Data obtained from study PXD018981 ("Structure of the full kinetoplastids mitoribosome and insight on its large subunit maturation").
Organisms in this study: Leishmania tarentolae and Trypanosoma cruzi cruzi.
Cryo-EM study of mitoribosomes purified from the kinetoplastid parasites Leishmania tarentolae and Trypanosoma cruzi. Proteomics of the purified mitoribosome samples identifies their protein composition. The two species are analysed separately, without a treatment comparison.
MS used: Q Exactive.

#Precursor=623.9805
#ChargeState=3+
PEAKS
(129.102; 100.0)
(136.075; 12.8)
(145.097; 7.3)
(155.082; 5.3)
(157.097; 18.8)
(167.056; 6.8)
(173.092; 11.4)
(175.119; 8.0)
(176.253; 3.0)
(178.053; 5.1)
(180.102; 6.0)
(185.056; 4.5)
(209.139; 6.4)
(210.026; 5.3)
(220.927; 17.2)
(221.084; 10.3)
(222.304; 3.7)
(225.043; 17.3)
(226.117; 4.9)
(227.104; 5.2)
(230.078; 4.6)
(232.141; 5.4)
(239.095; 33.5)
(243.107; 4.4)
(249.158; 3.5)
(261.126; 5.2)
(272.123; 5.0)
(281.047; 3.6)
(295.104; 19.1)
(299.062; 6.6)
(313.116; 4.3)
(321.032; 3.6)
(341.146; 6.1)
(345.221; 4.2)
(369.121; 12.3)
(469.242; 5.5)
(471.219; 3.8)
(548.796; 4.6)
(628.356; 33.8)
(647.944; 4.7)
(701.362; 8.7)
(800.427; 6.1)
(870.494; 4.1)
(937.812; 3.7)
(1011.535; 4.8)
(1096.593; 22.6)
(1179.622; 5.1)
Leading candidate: GVDNQLM[+15.9949]PENKPWLGR (secure, 99%)
Modified residues: oxidation on M7 | Calculated monoisotopic mass: 1868.9203 Da
Ion assignments: 175.12 [y1]; 232.14 [y2]; 345.22 [y3]; 628.36 [y5]; 870.49 [y7]; 1096.59 [y9]; 548.80 [y9++]; 157.10 [b2]; 272.12 [b3]; 1179.62 [y10-CH4SO]; 129.10 [a2]; 227.10 [internal PE]; 230.08 [internal DN]; 243.11 [internal NQ]; 261.13 [internal LM[+15.9949]]; 341.15 [internal PEN]; 469.24 [internal PENK]; 471.22 [internal DNQL]